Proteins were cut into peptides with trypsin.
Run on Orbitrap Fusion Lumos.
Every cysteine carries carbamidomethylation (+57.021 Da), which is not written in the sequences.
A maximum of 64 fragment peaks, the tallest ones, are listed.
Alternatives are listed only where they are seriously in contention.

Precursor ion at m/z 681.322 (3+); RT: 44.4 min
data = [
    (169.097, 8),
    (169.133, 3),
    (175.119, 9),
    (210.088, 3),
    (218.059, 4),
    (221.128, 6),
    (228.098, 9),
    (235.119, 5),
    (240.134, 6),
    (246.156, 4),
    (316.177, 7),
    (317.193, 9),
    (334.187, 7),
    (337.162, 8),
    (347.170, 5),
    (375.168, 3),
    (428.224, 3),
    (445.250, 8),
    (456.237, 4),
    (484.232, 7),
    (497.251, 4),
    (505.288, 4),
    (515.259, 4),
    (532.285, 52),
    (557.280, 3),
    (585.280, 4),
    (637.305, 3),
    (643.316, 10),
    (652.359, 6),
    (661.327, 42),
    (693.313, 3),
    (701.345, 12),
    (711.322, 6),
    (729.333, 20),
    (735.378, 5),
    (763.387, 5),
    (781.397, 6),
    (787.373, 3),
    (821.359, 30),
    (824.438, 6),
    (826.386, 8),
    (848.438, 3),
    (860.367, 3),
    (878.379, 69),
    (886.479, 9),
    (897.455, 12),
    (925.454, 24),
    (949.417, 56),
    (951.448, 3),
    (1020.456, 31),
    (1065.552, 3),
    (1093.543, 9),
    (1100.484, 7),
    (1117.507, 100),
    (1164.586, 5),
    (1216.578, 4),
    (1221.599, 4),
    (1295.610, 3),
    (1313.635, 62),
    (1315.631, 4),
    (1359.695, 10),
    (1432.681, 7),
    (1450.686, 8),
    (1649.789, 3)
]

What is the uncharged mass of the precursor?
Applying (m/z − 1.00728) × 3 yields 2040.944 Da.

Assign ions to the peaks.
175.12 → y1
246.16 → y2
317.19 → y3
445.25 → y4
532.29 → y5
661.33 → y6
821.36 → y7
878.38 → y8
949.42 → y9
1020.46 → y10
1117.51 → y11
1216.58 → y12
1313.64 → y13
1450.69 → y14
1649.79 → y16
729.33 → b7
826.39 → b8
925.45 → b9
1093.54 → b11
1164.59 → b12
1221.60 → b13
428.22 → y4-NH3
515.26 → y5-NH3
643.32 → y6-H2O
860.37 → y8-H2O
1100.48 → y11-NH3
1295.61 → y13-H2O
1432.68 → y14-H2O
228.10 → b3-H2O
375.17 → b4-H2O
711.32 → b7-H2O
897.46 → a9
1065.55 → a11
169.10 → internal PA
218.06 → internal GC
235.12 → internal HP
240.13 → internal PAA
334.19 → internal HPV
337.16 → internal AQH
347.17 → internal FAQ
484.23 → internal FAQH

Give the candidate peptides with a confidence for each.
{"GSTFAQHPVPAAGCESQAAR": "99%"}

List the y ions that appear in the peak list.
y1, y2, y3, y4, y5, y6, y7, y8, y9, y10, y11, y12, y13, y14 and y16.

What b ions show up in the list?
b7, b8, b9, b11, b12 and b13.

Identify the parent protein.
Radial spoke head protein 3 homolog (g.36743, A0A1B6GCM0, Cuerna arida), residues 72 to 91.